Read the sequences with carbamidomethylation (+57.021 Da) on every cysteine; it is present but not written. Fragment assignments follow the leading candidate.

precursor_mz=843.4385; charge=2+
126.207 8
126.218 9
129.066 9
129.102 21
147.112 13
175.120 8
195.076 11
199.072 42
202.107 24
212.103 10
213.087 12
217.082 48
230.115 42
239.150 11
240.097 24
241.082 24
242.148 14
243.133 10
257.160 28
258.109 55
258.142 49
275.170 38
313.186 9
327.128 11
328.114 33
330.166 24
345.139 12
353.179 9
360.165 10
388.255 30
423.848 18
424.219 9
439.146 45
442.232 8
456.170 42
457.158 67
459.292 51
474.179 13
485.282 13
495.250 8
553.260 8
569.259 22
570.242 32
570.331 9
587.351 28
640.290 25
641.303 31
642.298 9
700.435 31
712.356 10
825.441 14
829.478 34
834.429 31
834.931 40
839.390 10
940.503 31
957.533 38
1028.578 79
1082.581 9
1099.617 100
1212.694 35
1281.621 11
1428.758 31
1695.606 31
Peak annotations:
y1 +K	147.112
y2 +Q	275.170
y3 +I	388.255
y4 +A	459.292
y5 +Q	587.351
y6 +L	700.435
y7 +E	829.478
y8 +Q	957.533
y9 +A	1028.578
y10 +A	1099.617
y11 +L	1212.694
y13 +SE	1428.758
b2 +QE	258.109
b3 +S	345.139
b4 +E	474.179
y1-H2O	129.102
y2-H2O	257.160
y2-NH3	258.142
y5-NH3	570.331
y8-NH3	940.503
y10-NH3	1082.581
b2-H2O	240.097
b2-NH3	241.082
b3-H2O	327.128
b3-NH3	328.114
b4-H2O	456.170
b4-NH3	457.158
b5-H2O	569.259
b5-NH3	570.242
b6-H2O	640.290
b8-H2O	839.390
a2	230.115
parent-H2O²⁺	834.429
parent-NH3²⁺	834.931
internal ES-H2O	199.072
internal ES	217.082
internal LQ	242.148
internal EL	243.133
internal LQA	313.186
internal SEL	330.166
internal AQEL	442.232
First choice: QESELAAQELQAIQK - very strong, 99%
PTMs: none; Elemental formula: C71H120N20O27; Calculated mass: 1684.8632 Da; Error: -0.4 ppm; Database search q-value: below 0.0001; Species: Drosophila melanogaster; Precursor neutral mass: 1684.862 Da; Residues whose order the peaks leave open: Q1-E2

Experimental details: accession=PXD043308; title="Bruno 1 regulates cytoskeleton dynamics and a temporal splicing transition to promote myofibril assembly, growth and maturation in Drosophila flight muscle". In terms of species, the sample is from Drosophila melanogaster. Sample conditions: material: flight muscle. Proteins were digested with trypsin. For these measurements the instrument was Q Exactive HF and fragmentation was done by HCD.